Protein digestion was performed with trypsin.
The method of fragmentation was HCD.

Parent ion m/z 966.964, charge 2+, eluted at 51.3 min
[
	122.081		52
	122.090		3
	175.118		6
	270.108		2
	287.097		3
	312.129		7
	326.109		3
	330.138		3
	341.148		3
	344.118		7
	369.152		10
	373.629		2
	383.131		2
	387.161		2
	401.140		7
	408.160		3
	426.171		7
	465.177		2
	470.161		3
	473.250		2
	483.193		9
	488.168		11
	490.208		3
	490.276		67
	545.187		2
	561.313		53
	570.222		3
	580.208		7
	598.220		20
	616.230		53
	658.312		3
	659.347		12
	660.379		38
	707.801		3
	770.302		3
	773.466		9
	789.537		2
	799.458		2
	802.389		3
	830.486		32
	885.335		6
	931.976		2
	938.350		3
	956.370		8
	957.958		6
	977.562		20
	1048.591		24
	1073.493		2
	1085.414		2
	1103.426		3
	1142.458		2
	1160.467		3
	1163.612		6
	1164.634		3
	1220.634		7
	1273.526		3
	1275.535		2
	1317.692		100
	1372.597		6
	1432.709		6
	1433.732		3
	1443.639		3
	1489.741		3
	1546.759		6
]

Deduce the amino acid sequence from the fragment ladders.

The uncharged mass of the precursor at m/z 966.964 (2+) is 1931.913 Da.

Stepping through the y ions from the C-terminus, beginning from water plus a proton (19.018):
y1 175.118: +156.100 = R
y ion 490.276: +315.158 = residues not identified by this step
y ion 561.313: +71.037 = A
y ion 660.379: +99.066 = V
y ion 773.466: +113.087 = L/I
y ion 830.486: +57.020 = G
y ion 977.562: +147.076 = F
y ion 1048.591: +71.029 = A
y ion 1163.612: +115.021 = D
y ion 1220.634: +57.022 = G
y ion 1317.692: +97.058 = P
y ion 1432.709: +115.017 = D
y ion 1489.741: +57.032 = G
y ion 1546.759: +57.018 = G
From the last y ion up to MH+: 386.16 = residues not identified by this step

b ions read from the N-terminal end; the starting point is a proton (1.007):
b ion 330.138: +329.131 = residues not identified by this step
b ion 387.161: +57.023 = G
b ion 616.230: +229.069 = a gap that fits D + N (order open)
b ion 770.302: +154.072 = a gap that fits G + P (order open)
b ion 885.335: +115.033 = D
b ion 956.370: +71.035 = A
b ion 1103.426: +147.056 = F
b ion 1160.467: +57.041 = G
b ion 1443.639: +283.172 = residues not identified by this step

These singly charged ions give only part of the sequence: <329.131>GGGDPGDAFGLVA<315.158>R. L = Leu or Ile.

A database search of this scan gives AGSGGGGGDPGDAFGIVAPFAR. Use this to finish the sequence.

329.131: AGSGG, 329.134 by calculation
315.158: PFA, 315.158 by calculation
Whole peptide: calculated 1931.913 Da, measured 1931.913.

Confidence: confident
Explained peaks:
- 1317.692: y13+
- 490.276: y4+
- 561.313: y5+
- 616.230: b9+
- 660.379: y6+
- 830.486: y8+
- 1048.591: y10+
- 977.562: y9+
- 598.220: b9-H2O+
- 659.347: y13++
- 369.152: b6-H2O+
- 483.193: b8-H2O+
- 773.466: y7+
- 956.370: b13+
- 1220.634: y12+
- 426.171: b7-H2O+
- 312.129: b5-H2O+
- 1432.709: y14+
- 1372.597: b17+
- 957.958: parent-H2O++
- 175.118: y1+
- 1163.612: y11+
- 1546.759: y16+
- 885.335: b12+
- 1273.526: b16+
- 1489.741: y15+
- 1443.639: b18+
- 287.097: internal-GGGD
- 1103.426: b14+
- 330.138: b5+
- 802.389: y17++
- 938.350: b13-H2O+
- 770.302: b11+
- 1160.467: b15+
- 387.161: b6+
- 270.108: internal-GDP
- 473.250: y4-NH3+
- 1142.458: b15-H2O+
- 1085.414: b14-H2O+